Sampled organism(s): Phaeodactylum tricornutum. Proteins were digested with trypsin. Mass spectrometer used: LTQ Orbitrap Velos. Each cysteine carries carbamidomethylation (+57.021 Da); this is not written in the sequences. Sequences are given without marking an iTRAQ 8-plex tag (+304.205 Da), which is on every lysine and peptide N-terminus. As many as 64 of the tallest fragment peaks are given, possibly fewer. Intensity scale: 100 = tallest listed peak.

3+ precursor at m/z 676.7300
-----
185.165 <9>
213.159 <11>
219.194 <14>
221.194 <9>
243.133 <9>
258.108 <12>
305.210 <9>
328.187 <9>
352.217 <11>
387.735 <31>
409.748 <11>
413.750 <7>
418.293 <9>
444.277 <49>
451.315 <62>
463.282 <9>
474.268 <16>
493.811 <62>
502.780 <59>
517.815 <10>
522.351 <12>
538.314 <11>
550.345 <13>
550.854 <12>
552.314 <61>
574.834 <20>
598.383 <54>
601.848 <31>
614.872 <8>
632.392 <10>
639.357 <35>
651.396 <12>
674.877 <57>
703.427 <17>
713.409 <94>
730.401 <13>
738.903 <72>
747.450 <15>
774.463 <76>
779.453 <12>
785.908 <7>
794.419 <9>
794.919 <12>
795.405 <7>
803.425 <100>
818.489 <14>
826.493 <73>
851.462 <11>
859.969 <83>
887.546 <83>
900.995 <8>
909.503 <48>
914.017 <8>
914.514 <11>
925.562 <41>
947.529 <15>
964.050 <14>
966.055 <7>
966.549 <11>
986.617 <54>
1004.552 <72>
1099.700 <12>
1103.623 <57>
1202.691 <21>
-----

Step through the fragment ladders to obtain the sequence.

Given a precursor m/z of 676.7300 and a charge of 3+, the neutral mass equals 2027.168 Da.

y series (read from the C-terminus; start 19.018, water plus a proton):
y1 451.315: +432.297 = K(+304.21)
y2 598.383: +147.068 = F
y3 713.409: +115.026 = D
y4 826.493: +113.084 = L/I
y5 925.562: +99.069 = V
Between the last y ion and the whole peptide (MH+): 1102.61 = residues left unassigned

b fragments, read from the N-terminus, starting with one proton (1.007):
b1 418.293: +417.286 = L/I with the terminal +304.21
b 747.450: +329.157 = residues left unassigned
b 818.489: +71.039 = A
b 947.529: +129.040 = E
b 1004.552: +57.023 = G
b 1103.623: +99.071 = V
b 1202.691: +99.068 = V

What the steps support is L<gap 329.157>AEGVVLDFK; they leave the rest open. L is written for L/I.

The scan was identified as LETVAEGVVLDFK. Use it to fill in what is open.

ETV weighs 329.159, for the gap of 329.157.
Calculated mass 2027.176 Da; observed 2027.168 Da.

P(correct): 99%
Ions assigned:
internal AEG	258.108
tag ion	305.210
internal VLD	328.187
y4++	413.750
b1	418.293
y1	451.315
y5++	463.282
y2	598.383
y3	713.409
b4	747.450
b5	818.489
y4	826.493
y5	925.562
b6	947.529
b7	1004.552
b8	1103.623
b9	1202.691